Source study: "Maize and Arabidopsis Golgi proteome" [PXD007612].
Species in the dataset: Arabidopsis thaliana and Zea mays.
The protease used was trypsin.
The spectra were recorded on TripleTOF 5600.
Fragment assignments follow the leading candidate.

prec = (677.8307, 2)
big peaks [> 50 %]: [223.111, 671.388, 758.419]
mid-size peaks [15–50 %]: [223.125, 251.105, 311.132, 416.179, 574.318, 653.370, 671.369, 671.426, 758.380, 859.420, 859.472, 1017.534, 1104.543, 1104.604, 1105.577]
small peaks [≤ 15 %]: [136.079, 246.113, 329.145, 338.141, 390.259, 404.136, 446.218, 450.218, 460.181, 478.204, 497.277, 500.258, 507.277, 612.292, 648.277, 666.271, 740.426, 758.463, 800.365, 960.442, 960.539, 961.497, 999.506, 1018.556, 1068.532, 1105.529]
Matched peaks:
574.318 → y6
671.369 → y7
758.419 → y8
859.472 → y9
960.539 → y10
1017.534 → y11
1104.543 → y12
251.105 → b2
338.141 → b3
653.370 → y7-18
740.426 → y8-18
999.506 → y11-18
500.258 → y11-18^2
478.204 → b5-18
666.271 → b7-18
223.111 → a2
246.113 → int(SGT)
329.145 → int(PSGS)
136.079 → imm. Y
1105.529 → y12 isotope
Ranking:
- SYSGTTSPPSGSVK (90%)
Modifications: none
Molecular formula: C57H91N15O23
Calculated mass: 1353.6412 Da
Neutral mass: 1353.647 Da